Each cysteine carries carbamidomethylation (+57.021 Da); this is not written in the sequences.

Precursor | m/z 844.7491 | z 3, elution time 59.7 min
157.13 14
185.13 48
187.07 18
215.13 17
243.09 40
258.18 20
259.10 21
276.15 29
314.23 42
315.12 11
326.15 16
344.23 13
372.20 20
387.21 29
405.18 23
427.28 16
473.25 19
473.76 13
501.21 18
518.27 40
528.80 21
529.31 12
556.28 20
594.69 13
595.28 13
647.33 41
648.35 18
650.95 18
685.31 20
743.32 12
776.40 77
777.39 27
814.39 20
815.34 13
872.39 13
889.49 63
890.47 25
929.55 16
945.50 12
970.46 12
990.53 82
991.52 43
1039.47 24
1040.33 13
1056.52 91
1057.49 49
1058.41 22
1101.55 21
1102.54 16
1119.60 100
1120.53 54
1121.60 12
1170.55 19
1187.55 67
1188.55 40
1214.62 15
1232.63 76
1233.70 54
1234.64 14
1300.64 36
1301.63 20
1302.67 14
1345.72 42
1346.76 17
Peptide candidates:
  IAELEEENQMLLETIEELEEK - 99%
Modified residues: none; Theoretical neutral mass: 2531.2200 Da; Matched intensity: 79%; Backbone bonds with an ion: 17 of 20; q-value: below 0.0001; From protein: Uncharacterized protein (Nmar_0377, A9A574)
Peak annotations:
157.13 → a2
185.13 → b2
258.18 → y2-H2O
259.10 → y2-NH3
276.15 → y2
314.23 → b3
387.21 → y3-H2O
405.18 → y3
427.28 → b4
518.27 → y4
528.80 → b9(2+)
556.28 → b5
647.33 → y5
648.35 → y5 13C
650.95 → b11(2+)
685.31 → b6
776.40 → y6
777.39 → y6 13C
814.39 → b7
815.34 → b7 13C
889.49 → y7
890.47 → y7 13C
990.53 → y8
991.52 → y8 13C
1039.47 → b9-NH3
1040.33 → b9-NH3 13C
1056.52 → b9
1057.49 → b9 13C
1119.60 → y9
1120.53 → y9 13C
1170.55 → b10-NH3
1187.55 → b10
1188.55 → b10 13C
1214.62 → y10-H2O
1232.63 → y10
1233.70 → y10 13C
1300.64 → b11
1301.63 → b11 13C
1345.72 → y11
1346.76 → y11 13C

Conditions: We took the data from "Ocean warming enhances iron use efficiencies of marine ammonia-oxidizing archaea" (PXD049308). Material from Nitrosopumilus maritimus SCM1 was analysed. Conditions of this sample: strain: SCM1; material: whole cells; medium: trace metal clean medium with 1 mM ammonia. Enzyme: trypsin. Data acquired on Orbitrap Fusion. Low-resolution MS/MS; allow 0.5 m/z on fragment masses.